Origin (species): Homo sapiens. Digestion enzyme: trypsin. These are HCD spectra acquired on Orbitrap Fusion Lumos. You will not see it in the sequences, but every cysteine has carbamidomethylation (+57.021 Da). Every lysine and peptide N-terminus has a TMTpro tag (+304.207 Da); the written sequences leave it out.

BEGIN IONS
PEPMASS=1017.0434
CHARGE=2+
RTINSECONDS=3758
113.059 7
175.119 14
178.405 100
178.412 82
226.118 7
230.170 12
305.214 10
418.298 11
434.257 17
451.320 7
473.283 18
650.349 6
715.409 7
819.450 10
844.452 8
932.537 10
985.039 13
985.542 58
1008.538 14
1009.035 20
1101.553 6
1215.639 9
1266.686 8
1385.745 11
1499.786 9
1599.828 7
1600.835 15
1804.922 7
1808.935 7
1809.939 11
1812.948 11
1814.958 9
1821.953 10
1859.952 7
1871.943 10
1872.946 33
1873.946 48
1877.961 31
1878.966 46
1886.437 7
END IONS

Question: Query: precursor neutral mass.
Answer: Multiplying (m/z − 1.00728) by 2 gives a neutral mass of 2032.072 Da.

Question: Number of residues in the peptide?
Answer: A total of 15 residues.

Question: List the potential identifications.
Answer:
#1 ETNGLLQEELEGLQR - secure, 99%

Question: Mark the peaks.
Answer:
175.119	y1
473.283	y4
715.409	y6
844.452	y7
1101.553	y9
1599.828	y14
434.257	b1
819.450	b5
932.537	b6
1008.538	prec-NH3++
305.214	tag ion
1009.035	prec-NH3++ M+1

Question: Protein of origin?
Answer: Mitotic spindle assembly checkpoint protein MAD1 (MAD1L1, Q9Y6D9), residues 274 to 288.

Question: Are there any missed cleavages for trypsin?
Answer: Missed cleavages: none.

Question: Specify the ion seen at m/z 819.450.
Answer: The ion observed at m/z 819.450 is b5. It represents the first 5 residues (ETNGL), charge 1+.

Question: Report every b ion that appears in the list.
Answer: b1, b5 and b6.